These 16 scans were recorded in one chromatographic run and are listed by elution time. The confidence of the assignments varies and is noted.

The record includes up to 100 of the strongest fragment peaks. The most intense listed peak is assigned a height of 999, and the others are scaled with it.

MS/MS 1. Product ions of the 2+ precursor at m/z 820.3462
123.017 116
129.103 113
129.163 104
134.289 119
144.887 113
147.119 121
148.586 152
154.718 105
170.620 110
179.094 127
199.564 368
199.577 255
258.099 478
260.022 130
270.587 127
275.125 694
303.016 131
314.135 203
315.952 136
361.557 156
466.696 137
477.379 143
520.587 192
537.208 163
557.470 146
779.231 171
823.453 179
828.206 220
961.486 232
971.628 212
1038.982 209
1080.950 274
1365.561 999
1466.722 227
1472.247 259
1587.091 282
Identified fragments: 1365.561 y12, 275.125 b2 +HH
Candidates, best first:
  HHSFTSDDENASHR, tentative
Observed mass: 1638.678 Da

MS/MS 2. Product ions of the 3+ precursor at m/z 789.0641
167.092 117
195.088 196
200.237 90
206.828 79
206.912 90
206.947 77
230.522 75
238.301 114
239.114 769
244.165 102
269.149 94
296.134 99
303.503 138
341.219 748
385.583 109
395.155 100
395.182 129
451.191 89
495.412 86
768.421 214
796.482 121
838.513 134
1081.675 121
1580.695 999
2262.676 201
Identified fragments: 244.165 y2 +PK, 341.219 y3 +P, 768.421 y8, 239.114 b2 +TH, 296.134 b3 +G
Candidates, best first:
  THGATSTSTHGATSTAKPAASTPPK, tentative
Observed mass: 2364.170 Da

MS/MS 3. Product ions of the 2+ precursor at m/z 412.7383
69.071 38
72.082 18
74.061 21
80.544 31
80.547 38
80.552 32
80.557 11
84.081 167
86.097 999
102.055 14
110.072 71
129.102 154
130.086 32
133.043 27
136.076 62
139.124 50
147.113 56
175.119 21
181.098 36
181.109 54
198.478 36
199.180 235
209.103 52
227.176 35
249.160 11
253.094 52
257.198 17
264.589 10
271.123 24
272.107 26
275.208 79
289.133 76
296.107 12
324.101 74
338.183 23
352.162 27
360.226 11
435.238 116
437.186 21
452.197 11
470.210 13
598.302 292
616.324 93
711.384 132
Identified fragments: 147.113 y1 +K, 360.226 y4 +AAA, 253.094 b2 +DH, 352.162 b3 +V, 129.102 y1-18, 130.086 y1-17, 72.082 imm. V, 84.081 imm. K-17, 86.097 imm. L/I, 110.072 imm. H
Candidates, best first:
  DHVLAAAK, fairly confident
Chemical formula: C36H61N11O11
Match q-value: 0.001
Observed mass: 823.462 Da

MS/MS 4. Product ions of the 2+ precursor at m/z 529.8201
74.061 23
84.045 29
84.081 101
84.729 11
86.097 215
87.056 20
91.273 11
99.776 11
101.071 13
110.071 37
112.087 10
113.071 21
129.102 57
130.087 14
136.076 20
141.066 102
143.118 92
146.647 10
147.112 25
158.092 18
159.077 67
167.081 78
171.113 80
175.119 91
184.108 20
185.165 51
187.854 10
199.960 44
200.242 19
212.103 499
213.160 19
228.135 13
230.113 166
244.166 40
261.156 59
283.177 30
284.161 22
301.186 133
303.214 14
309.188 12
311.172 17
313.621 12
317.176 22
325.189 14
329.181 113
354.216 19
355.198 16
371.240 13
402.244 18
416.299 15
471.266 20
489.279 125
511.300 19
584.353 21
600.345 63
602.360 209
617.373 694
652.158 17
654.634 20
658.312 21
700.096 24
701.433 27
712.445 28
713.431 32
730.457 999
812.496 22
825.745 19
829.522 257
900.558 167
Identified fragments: 147.112 y1 +K, 303.214 y2 +R, 416.299 y3 +L, 617.373 y5 +SN, 309.188 y5^2, 730.457 y6 +I, 829.522 y7 +V, 900.558 y8 +A, 159.077 b2 +GT, 230.113 b3 +A, 329.181 b4 +V, 129.102 y1-18, 130.087 y1-17, 600.345 y5-17, 712.445 y6-18, 713.431 y6-17, 812.496 y7-17, 141.066 b2-18, 212.103 b3-18, 311.172 b4-18, 301.186 a4, 143.118 internal AV-28, 171.113 internal AV, 185.165 internal VI-28, 213.160 internal VI, 228.135 internal NL, 471.266 internal SNLR, 74.061 imm. T, 84.081 imm. K-17, 86.097 imm. L/I, 87.056 imm. N, 112.087 imm. R-17
Candidates, best first:
  GTAVISNLRK, confident
Chemical formula: C45H83N15O14
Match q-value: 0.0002
Observed mass: 1057.626 Da

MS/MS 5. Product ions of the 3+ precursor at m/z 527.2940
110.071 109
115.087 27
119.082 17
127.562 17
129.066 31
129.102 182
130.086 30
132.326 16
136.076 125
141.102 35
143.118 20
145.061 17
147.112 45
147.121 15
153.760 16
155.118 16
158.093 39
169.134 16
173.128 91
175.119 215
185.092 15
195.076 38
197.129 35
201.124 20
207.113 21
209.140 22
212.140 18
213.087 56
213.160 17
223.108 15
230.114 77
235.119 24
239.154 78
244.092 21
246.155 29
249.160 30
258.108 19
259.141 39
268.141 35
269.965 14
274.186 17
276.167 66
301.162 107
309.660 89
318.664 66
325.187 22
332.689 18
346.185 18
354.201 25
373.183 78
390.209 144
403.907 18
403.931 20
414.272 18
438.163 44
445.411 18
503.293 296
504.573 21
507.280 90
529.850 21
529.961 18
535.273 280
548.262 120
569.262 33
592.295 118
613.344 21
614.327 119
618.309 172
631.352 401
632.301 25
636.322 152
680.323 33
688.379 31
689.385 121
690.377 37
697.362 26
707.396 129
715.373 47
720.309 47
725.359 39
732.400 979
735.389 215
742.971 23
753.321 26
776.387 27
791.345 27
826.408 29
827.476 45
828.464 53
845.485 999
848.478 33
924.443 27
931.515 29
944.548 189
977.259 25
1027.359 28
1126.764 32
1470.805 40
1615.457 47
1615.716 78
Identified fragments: 175.119 y1 +R, 276.167 y2 +T, 390.209 y3 +N, 503.293 y4 +I, 631.352 y5 +Q, 732.400 y6 +T, 845.485 y7 +L, 944.548 y8 +V, 145.061 b2 +SG, 301.162 b3 +R, 535.273 b5 +PH, 268.141 b5^2, 636.322 b6 +T, 318.664 b6^2, 735.389 b7 +V, 848.478 b8 +L, 158.093 y1-17, 259.141 y2-17, 373.183 y3-17, 613.344 y5-18, 614.327 y5-17, 715.373 y6-17, 827.476 y7-18, 828.464 y7-17, 618.309 b6-18, 309.660 b6-18^2, 931.515 b9-18, 507.280 a5, 707.396 a7, 173.128 internal TV-28, 201.124 internal TV, 213.160 internal VL, 230.114 internal TQ, 235.119 internal PH, 110.071 imm. H
Candidates, best first:
  SGRPHTVLTQINTR, confident
Chemical formula: C66H114N24O21
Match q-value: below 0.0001
Observed mass: 1578.860 Da

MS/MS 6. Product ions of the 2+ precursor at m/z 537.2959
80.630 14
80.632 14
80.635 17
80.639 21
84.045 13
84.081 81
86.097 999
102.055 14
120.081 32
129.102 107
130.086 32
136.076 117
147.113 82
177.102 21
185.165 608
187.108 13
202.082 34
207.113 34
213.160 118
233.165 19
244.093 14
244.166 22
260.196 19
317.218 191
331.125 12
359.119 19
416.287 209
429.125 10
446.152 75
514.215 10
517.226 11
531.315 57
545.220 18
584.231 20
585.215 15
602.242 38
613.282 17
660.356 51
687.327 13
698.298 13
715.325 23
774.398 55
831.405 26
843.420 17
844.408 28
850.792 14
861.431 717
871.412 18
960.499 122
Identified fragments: 147.113 y1 +K, 260.196 y2 +L, 317.218 y3 +G, 416.287 y4 +V, 531.315 y5 +D, 660.356 y6 +E, 774.398 y7 +N, 861.431 y8 +S, 960.499 y9 +V, 213.160 b2 +IV, 129.102 y1-18, 130.086 y1-17, 843.420 y8-18, 844.408 y8-17, 185.165 a2, 187.108 internal VS, 202.082 internal SN, 244.093 internal NE, 331.125 internal SNE, 359.119 internal NED, 446.152 internal SNED, 84.045 imm. E-18, 84.081 imm. K-17, 86.097 imm. L/I, 102.055 imm. E
Candidates, best first:
  IVSNEDVGLK, confident
Chemical formula: C46H80N12O17
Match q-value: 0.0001
Observed mass: 1072.577 Da

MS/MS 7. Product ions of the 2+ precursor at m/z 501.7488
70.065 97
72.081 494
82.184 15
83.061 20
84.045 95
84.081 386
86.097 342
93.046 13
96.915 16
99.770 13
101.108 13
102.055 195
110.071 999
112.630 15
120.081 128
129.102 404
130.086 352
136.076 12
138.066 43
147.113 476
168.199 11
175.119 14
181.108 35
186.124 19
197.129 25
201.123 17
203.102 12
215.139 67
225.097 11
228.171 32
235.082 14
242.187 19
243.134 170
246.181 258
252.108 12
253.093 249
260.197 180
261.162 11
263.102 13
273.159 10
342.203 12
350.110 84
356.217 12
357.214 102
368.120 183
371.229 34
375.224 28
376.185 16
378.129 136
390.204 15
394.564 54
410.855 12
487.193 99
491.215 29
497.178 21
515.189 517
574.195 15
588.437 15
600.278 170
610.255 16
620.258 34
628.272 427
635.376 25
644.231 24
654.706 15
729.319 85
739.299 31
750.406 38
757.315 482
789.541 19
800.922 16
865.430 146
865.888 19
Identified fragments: 147.113 y1 +K, 246.181 y2 +V, 375.224 y3 +E, 635.376 y5 +FI, 750.406 y6 +D, 865.430 y7 +D, 253.093 b2 +HD, 368.120 b3 +D, 515.189 b4 +F, 628.272 b5 +I, 757.315 b6 +E, 129.102 y1-18, 130.086 y1-17, 228.171 y2-18, 357.214 y3-18, 235.082 b2-18, 350.110 b3-18, 497.178 b4-18, 739.299 b6-18, 225.097 a2, 487.193 a4, 600.278 a5, 729.319 a6, 215.139 internal IE-28, 243.134 internal IE, 261.162 internal FI, 263.102 internal DF, 342.203 internal IEV, 376.185 internal DFI, 378.129 internal DDF, 390.204 internal FIE, 491.215 internal DDFI, 72.081 imm. V, 84.045 imm. E-18, 84.081 imm. K-17, 86.097 imm. L/I, 101.108 imm. K, 102.055 imm. E, 110.071 imm. H, 120.081 imm. F
Candidates, best first:
  HDDFIEVK, confident
Chemical formula: C45H67N11O15
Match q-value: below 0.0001
Observed mass: 1001.483 Da

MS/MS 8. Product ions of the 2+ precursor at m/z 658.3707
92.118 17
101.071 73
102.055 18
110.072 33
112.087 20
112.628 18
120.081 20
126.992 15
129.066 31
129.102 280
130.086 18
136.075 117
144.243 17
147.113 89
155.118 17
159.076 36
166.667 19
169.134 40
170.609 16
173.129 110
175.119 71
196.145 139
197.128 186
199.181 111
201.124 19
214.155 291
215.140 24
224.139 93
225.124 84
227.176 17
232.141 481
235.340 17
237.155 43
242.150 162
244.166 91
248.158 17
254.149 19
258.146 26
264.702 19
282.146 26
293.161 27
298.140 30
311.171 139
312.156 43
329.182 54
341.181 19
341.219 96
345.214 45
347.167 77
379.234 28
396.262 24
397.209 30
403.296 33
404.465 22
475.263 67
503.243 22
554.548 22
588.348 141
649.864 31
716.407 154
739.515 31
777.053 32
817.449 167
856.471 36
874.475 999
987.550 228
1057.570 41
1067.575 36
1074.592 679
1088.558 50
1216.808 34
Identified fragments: 175.119 y1 +R, 232.141 y2 +G, 347.167 y3 +D, 475.263 y4 +K, 588.348 y5 +L, 716.407 y6 +Q, 817.449 y7 +T, 874.475 y8 +G, 987.550 y9 +I, 1074.592 y10 +S, 242.150 b2 +QL, 329.182 b3 +S, 856.471 y8-18, 1057.570 y10-17, 224.139 b2-18, 225.124 b2-17, 311.171 b3-18, 312.156 b3-17, 1067.575 b10-17, 101.071 a1, 214.155 a2, 159.076 internal GT, 173.129 internal LS-28, 201.124 internal LS, 258.146 internal SIG, 112.087 imm. R-17
Candidates, best first:
  QLSIGTQLKDGR, confident
Chemical formula: C55H98N18O19
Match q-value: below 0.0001
Observed mass: 1314.727 Da

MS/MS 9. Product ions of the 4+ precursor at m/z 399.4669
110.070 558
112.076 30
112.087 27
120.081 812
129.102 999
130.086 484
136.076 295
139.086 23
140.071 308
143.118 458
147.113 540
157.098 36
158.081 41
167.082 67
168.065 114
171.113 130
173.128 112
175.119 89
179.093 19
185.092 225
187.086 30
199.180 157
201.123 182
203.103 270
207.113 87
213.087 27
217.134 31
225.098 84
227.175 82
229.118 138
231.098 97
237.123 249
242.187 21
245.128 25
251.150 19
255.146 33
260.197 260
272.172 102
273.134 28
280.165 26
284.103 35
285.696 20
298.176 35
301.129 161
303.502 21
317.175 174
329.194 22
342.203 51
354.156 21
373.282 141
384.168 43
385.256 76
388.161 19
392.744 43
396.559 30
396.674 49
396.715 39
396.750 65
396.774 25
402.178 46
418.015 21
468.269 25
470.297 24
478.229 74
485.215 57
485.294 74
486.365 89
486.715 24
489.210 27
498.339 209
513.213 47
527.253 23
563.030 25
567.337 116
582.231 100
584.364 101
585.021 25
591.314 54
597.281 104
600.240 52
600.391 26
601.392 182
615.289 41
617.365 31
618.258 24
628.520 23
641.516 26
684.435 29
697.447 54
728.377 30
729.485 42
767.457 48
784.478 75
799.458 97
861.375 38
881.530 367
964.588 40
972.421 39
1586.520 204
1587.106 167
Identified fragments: 147.113 y1 +K, 260.197 y2 +L, 373.282 y3 +L, 486.365 y4 +I, 601.392 y5 +D, 729.485 y6 +K, 231.098 b2 +TE, 129.102 y1-18, 130.086 y1-17, 242.187 y2-18, 584.364 y5-17, 213.087 b2-18, 203.103 a2, 342.203 internal DIL, 384.168 internal TYH-18, 388.161 internal YHS, 402.178 internal TYH, 470.297 internal KDIL, 478.229 internal SFKD, 489.210 internal TYHS, 110.070 imm. H, 120.081 imm. F, 136.076 imm. Y
Candidates, best first:
  TETYHSFKDILLK, confident
Chemical formula: C74H115N17O22
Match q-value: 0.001
Observed mass: 1593.838 Da

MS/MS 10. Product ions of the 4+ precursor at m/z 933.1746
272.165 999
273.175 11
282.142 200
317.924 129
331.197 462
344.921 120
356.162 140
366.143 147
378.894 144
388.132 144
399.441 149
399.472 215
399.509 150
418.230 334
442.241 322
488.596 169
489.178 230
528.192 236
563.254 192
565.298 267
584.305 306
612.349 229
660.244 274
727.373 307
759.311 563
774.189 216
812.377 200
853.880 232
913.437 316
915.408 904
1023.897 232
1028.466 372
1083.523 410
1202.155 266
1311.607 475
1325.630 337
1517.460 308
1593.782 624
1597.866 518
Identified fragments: 331.197 y3 +PSK, 418.230 y4 +S, 565.298 y5 +F, 1083.523 y11, 1325.630 y13 +NQ
Candidates, best first:
  SNIGGLSSMQNTTHTNYSSHTWNQSSSSGLFSPSK, tentative
Observed mass: 3728.669 Da

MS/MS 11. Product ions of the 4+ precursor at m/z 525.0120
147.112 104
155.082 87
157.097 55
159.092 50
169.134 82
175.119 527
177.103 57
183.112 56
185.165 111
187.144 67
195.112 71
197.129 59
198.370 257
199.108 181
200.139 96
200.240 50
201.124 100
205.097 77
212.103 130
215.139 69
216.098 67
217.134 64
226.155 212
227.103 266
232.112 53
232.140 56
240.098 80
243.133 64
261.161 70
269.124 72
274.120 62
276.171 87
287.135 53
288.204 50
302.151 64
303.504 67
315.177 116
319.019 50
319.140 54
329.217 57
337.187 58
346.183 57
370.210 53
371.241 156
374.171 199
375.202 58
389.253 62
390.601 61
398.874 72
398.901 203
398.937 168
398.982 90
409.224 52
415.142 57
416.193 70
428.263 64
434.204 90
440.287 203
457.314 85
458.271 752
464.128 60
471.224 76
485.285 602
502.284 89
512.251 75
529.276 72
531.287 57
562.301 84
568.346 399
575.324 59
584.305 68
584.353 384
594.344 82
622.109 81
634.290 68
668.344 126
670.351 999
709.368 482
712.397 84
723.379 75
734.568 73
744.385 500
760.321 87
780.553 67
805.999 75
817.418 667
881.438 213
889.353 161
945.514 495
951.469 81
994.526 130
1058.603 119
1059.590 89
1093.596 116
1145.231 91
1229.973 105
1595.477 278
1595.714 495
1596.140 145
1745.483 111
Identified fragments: 175.119 y1 +R, 232.140 y2 +G, 346.183 y3 +N, 502.284 y4 +R, 276.171 b2 +FK, 562.301 b5 +ASQ, 709.368 b6 +F, 243.133 y4-17^2, 760.321 y6-17, 889.353 y7-17
Candidates, best first:
  FKASQFLQQLEC(+57.02)DRNGR, fairly confident
Chemical formula: C89H141N29O28S
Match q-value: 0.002
Observed mass: 2096.019 Da

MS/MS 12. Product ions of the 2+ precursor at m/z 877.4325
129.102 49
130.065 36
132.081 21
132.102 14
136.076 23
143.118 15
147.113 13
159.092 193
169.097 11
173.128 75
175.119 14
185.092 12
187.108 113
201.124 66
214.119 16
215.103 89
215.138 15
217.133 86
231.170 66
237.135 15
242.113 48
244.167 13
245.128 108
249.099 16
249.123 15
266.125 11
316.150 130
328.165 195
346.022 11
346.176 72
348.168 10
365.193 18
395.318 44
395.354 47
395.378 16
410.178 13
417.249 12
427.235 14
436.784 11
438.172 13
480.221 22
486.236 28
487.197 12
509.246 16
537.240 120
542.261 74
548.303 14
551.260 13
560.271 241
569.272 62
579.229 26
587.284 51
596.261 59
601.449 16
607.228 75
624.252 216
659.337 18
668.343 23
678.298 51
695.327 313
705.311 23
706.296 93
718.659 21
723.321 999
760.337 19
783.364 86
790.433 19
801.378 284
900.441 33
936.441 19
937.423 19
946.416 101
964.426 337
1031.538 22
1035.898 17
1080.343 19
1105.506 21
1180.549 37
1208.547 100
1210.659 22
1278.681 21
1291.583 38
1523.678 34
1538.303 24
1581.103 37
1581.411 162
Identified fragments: 132.102 y1 +I, 231.170 y2 +V, 790.433 y7, 1031.538 y10 +PGS, 487.197 b4, 624.252 b5 +H, 723.321 b6 +V, 964.426 b9 +PGS, 1208.547 b11 +PF, 1523.678 b14 +TVD, 607.228 b5-17, 705.311 b6-18, 706.296 b6-17, 946.416 b9-18, 596.261 b11-17^2, 1291.583 b12-18, 695.327 a6, 1180.549 a11, 173.128 internal TV-28, 185.092 internal SP, 187.108 internal VD-28, 201.124 internal TV, 215.103 internal VD, 217.133 internal PF-28, 237.135 internal HV, 242.113 internal PGS, 245.128 internal PF, 249.123 internal FT, 266.125 internal QH, 316.150 internal TVD, 328.165 internal PFT-18, 346.176 internal PFT, 365.193 internal QHV, 438.172 internal GDQH, 480.221 internal DQHV, 486.236 internal PGSPF, 560.271 internal PFTVD, 587.284 internal PGSPFT, 659.337 internal PFTVDV, 159.092 imm. W
Candidates, best first:
  WGDQHVPGSPFTVDVI, fairly confident
Chemical formula: C81H116N20O24
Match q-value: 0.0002
Observed mass: 1752.850 Da

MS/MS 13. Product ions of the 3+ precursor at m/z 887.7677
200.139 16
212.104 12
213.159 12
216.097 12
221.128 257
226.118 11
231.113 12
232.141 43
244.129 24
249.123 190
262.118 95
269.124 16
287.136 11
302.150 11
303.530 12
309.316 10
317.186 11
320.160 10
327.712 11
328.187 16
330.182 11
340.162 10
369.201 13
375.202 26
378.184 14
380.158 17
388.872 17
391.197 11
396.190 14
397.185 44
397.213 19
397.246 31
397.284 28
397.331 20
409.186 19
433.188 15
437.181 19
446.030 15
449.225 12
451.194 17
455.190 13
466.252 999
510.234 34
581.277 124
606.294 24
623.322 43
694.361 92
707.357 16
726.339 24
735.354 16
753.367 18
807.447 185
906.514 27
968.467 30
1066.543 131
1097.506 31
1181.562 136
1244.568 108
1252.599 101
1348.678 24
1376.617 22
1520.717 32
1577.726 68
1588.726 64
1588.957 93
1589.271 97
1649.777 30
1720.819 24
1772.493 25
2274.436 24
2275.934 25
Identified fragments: 232.141 y2 +GR, 369.201 y3 +H, 466.252 y4 +P, 581.277 y5 +D, 694.361 y6 +L, 807.447 y7 +I, 906.514 y8 +V, 1066.543 y9 +C(+57.02), 1181.562 y10 +D, 1252.599 y11 +A, 1520.717 y14 +PGN, 1577.726 y15 +G, 249.123 b2 +TF, 396.190 b3 +F, 510.234 b4 +N, 623.322 b5 +I, 449.225 y4-17, 231.113 b2-18, 378.184 b3-18, 606.294 b5-17, 753.367 b6-17, 221.128 a2, 212.104 internal GPG, 213.159 internal VI, 226.118 internal AGP, 244.129 internal TAA, 262.118 internal FN, 269.124 internal PGN, 302.150 internal FTA-18, 320.160 internal FTA, 340.162 internal PGNA, 375.202 internal FNI, 391.197 internal FTAA, 409.186 internal FFN, 455.190 internal PGNAD
Candidates, best first:
  TFFNIFTAAAGPGNADC(+57.02)VILDPHGR, confident
Chemical formula: C119H177N33O35S
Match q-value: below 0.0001
Observed mass: 2660.281 Da

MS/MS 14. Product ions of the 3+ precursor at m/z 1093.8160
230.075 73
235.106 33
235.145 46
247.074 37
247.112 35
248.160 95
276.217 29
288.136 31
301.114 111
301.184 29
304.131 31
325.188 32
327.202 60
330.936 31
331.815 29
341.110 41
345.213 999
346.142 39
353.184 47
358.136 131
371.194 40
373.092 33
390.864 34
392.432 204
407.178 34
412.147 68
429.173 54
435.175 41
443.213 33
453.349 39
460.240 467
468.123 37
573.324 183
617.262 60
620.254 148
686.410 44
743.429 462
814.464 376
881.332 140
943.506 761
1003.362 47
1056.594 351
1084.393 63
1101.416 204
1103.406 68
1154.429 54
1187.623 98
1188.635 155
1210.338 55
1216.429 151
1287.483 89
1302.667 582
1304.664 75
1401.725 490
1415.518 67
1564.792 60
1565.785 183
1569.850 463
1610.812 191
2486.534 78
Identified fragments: 248.160 y2 +TK, 345.213 y3 +P, 460.240 y4 +D, 573.324 y5 +I, 686.410 y6 +I, 743.429 y7 +G, 814.464 y8 +A, 943.506 y9 +E, 1056.594 y10 +I, 1187.623 y11 +M, 1302.667 y12 +D, 1401.725 y13 +V, 1564.792 y14 +Y, 247.112 b2 +VM(+15.99), 304.131 b3 +G, 435.175 b4 +M, 620.254 b6 +GQ, 881.332 b8 +NM(+15.99), 1101.416 b10 +GY, 1216.429 b11 +D, 1287.483 b12 +A, 1415.518 b13 +Q, 327.202 y3-18, 443.213 y4-17, 1084.393 b10-17, 407.178 a4, 230.075 internal ND, 235.106 internal AY, 247.074 internal DM, 301.114 internal NDA, 346.142 internal VDM, 358.136 internal QND, 371.194 internal IEAG, 429.173 internal DAQN
Candidates, best first:
  VM(+15.99)GMGQNM(+15.99)GYDAQNDAYVDMIEAGIIDPTK, leaning
  VMGM(+15.99)GQNM(+15.99)GYDAQNDAYVDMIEAGIIDPTK, doubtful
Observed mass: 3278.426 Da

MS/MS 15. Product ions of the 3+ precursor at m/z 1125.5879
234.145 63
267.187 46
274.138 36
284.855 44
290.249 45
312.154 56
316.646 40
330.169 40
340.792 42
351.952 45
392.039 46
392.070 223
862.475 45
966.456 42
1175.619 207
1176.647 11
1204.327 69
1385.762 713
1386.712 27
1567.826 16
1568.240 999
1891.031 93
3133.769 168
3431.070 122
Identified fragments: 234.145 y2 +SK, 1175.619 y11, 1385.762 y13 +PI, 330.169 b3 +LSE, 312.154 b3-18, 274.138 internal TTA
Candidates, best first:
  LSESIEALEDLTTTGLTSQPINNLDVLTTASK, tentative
Observed mass: 3373.742 Da

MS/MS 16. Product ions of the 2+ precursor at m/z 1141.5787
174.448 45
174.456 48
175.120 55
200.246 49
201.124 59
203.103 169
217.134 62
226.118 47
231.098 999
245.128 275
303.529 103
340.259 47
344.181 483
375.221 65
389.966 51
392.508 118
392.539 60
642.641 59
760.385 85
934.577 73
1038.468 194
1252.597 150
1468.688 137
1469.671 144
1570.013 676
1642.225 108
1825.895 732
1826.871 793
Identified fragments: 175.120 y1 +R, 760.385 y6, 1038.468 y8 +YD, 1252.597 y10 +TI, 1468.688 y12 +TD, 1825.895 y15 +PFL, 231.098 b2 +TE, 344.181 b3 +L, 203.103 a2, 217.134 internal PF-28, 245.128 internal PF
Candidates, best first:
  TELIPFLTDTIYDEDEVLR, fairly confident
Chemical formula: C103H160N22O36
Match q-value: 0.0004
Observed mass: 2281.143 Da

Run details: Sampled organism(s): Schistosoma mansoni. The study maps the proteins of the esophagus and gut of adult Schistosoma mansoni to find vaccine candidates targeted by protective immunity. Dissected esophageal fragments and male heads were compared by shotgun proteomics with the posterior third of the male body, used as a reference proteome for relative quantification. Sample conditions: material: esophageal fragment; time: adult, 45 days after mouse infection. Proteolysis was carried out with trypsin.